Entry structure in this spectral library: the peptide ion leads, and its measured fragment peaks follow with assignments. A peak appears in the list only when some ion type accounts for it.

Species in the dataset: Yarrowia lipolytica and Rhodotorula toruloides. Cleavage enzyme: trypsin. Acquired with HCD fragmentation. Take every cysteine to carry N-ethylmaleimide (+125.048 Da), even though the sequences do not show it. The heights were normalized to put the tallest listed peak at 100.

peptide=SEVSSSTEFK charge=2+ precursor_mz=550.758
129.102 3 y1-H2O
147.113 4 y1
159.113 2 internal-VS-CO
187.108 4 internal-VS
189.087 48 a2
217.082 89 b2
294.181 9 y2
298.140 3 b3-H2O
316.151 11 b3
403.180 2 b4
405.215 2 y3-H2O
423.225 2 y3
433.711 2 y8-H2O²⁺
442.721 2 y8²⁺
524.271 3 y4
541.756 4 precursor-H2O²⁺
611.302 9 y5
698.336 24 y6
785.367 100 y7
866.422 3 y8-H2O
884.434 91 y8
995.470 2 y9-H2O
How sure: 99%